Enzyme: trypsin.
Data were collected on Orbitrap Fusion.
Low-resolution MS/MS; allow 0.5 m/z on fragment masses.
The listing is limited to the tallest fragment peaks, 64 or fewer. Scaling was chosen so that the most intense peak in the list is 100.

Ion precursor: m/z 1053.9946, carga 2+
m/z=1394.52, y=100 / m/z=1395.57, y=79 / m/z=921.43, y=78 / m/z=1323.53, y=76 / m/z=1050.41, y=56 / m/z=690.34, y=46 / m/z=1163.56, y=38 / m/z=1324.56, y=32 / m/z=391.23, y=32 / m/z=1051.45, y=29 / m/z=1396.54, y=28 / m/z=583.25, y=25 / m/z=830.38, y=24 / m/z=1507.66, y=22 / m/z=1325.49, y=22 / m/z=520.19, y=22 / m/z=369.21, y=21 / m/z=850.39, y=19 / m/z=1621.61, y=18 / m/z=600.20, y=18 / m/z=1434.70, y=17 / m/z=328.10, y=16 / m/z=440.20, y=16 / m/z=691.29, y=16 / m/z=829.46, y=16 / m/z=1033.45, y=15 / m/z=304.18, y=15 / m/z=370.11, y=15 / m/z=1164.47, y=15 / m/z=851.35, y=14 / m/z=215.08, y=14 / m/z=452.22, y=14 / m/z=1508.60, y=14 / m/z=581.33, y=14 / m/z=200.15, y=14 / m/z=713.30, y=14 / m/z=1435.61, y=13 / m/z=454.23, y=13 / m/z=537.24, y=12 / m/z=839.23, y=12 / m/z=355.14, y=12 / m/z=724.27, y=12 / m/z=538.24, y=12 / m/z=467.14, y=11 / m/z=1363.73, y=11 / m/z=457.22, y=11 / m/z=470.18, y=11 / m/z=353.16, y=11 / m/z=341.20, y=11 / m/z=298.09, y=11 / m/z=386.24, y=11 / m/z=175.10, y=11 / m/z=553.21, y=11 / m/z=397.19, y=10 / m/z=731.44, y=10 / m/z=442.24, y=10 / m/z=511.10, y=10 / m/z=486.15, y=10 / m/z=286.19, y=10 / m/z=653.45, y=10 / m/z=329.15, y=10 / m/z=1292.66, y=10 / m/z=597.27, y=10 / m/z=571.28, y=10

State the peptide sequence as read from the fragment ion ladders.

The neutral mass calculated from the precursor m/z 1053.9946 and charge 2+ is 2105.975 Da.

y series, read from the C-terminus, starting from water plus a proton (19.018):
y1 175.10: +156.08 = R
y2 304.18: +129.08 = E
y3 391.23: +87.05 = S
y4 520.19: +128.96 = E
y6 690.34: +170.15 = a gap that may be A + V, or G + L/I (this step gives no order)
y7 850.39: +160.05 = C(+57.02)
y8 921.43: +71.04 = A
y9 1050.41: +128.98 = E
y10 1163.56: +113.15 = L/I
y11 1323.53: +159.97 = C(+57.02)
y12 1394.52: +70.99 = A
y13 1507.66: +113.14 = L/I
y14 1621.61: +113.95 = N
Remainder from the last y ion to MH+: 485.37 = an open gap

b series read N-terminus first; origin at a proton (1.007):
b2 215.08: +214.07 = a gap that may be D + V, or L/I + T (this step gives no order)
b3 328.10: +113.02 = L/I
b5 486.15: +158.05 = a gap that may be A + S, or G + T (this step gives no order)
b6 600.20: +114.05 = N
b7 713.30: +113.10 = L/I

Reading, N- to C-terminus: <214.07>L<158.05>NLAC(cam)LEAC(cam)<170.15>ESER (unresolved stretches are given as masses). Any L could be I.

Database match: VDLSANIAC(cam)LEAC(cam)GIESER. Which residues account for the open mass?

The gap of 214.07 is VD, calculated 214.095.
The gap of 158.05 is SA, calculated 158.069.
The gap of 170.15 is GI, calculated 170.106.
Whole peptide: calculated 2105.972 Da, measured 2105.975.

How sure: 99%
Fragment matches: y1 (175.10) | b2 (215.08) | y2-18 (286.19) | y2 (304.18) | b3 (328.10) | y3 (391.23) | b4-18 (397.19) | b5 (486.15) | y4 (520.19) | b6-17 (583.25) | b6 (600.20) | y6 (690.34) | y6 M+1 (691.29) | b7 (713.30) | y7 (850.39) | y8 (921.43) | y9-17 (1033.45) | y9 (1050.41) | y9 M+1 (1051.45) | y10 (1163.56) | y10 M+1 (1164.47) | y11 (1323.53) | y11 M+1 (1324.56) | y12 (1394.52) | y12 M+1 (1395.57) | y13 (1507.66) | y13 M+1 (1508.60) | y14 (1621.61)